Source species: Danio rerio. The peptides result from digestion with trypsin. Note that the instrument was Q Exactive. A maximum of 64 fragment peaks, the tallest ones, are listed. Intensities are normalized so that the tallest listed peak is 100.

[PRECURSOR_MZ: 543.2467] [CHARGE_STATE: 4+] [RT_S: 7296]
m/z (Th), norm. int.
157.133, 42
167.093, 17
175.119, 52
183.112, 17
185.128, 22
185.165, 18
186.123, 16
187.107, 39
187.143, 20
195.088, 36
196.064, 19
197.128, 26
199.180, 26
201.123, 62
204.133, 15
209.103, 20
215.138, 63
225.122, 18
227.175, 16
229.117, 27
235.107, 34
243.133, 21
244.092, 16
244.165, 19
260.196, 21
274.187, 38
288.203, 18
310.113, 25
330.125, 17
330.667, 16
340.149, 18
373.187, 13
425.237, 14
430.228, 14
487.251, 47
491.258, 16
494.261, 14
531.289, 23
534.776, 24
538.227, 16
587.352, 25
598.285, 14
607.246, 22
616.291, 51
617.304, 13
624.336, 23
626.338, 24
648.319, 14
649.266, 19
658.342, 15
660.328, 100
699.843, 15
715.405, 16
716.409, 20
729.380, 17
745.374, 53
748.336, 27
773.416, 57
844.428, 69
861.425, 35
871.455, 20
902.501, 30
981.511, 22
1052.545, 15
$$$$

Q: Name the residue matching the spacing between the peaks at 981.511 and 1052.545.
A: The separation is 71.034, consistent with alanine (A) at residue mass 71.037.

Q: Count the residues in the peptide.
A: The peptide is 19 residues long.

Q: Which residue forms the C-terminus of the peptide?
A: Arginine, R.

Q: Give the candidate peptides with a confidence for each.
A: GHDIDSM(ox)M(ox)AQAHALEQEVR
Reliability: confident

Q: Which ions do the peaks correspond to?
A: y1 175.119, y2 274.187, y4 531.289, y5 660.328, y5++ 330.667, y6 773.416, y8 981.511, y8++ 491.258, y9 1052.545, y12++ 699.843, b2 195.088, b3 310.113, b5 538.227, b6-H2O 607.246, a2 167.093